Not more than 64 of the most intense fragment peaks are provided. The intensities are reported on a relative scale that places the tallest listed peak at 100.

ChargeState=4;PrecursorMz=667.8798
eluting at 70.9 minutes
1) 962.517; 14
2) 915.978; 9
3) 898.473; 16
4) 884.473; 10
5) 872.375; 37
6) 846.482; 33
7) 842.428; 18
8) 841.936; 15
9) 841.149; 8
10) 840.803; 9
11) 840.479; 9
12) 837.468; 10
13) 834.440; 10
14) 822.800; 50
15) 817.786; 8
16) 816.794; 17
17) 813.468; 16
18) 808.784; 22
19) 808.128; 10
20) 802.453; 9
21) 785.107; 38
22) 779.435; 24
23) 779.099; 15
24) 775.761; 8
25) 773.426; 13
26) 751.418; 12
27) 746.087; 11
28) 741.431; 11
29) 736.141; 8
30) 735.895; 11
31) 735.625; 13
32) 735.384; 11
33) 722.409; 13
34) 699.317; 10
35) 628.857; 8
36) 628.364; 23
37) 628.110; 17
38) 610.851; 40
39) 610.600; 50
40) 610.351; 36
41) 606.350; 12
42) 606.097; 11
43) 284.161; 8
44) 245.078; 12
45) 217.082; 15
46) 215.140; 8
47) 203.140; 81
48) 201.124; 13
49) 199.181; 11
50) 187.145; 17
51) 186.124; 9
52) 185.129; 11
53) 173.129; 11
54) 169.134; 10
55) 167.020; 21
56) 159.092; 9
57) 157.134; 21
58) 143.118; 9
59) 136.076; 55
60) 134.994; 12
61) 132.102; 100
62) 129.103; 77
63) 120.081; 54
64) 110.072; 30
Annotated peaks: 132.10 [y_1]; 203.14 [y_2]; 245.08 [b_2]; 872.38 [b_7]; 841.94 [b_14^2]; 898.47 [b_15^2]; 962.52 [b_16^2]; 722.41 [b_18^3]; 751.42 [b_19^3]; 785.11 [b_20^3]; 822.80 [b_21^3]; 846.48 [b_22^3]; 185.13 [y_2-H2O]; 217.08 [a_2]
Possible sequences:
1. DELRNEDVQLRLNSIKKLSTIAL (very likely, 90%)
Modified residues: none
Formula: C115H202N34O38
Mass error: -0.7 ppm
Explained intensity: 34%
Backbone bonds with an ion: 10 of 22
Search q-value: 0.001
Measured neutral mass: 2667.490 Da
Order not shown by the fragments: D1-E2, L3-D7, V8-S14, K17-L18

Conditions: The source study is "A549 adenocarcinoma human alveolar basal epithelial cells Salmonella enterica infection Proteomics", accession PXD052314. Organisms in this study: Escherichia coli and Homo sapiens. Sample details: strain: A549; material: cells. Digestion enzyme: none used. Instrument used: Orbitrap Exploris 480. Fragmentation used: HCD.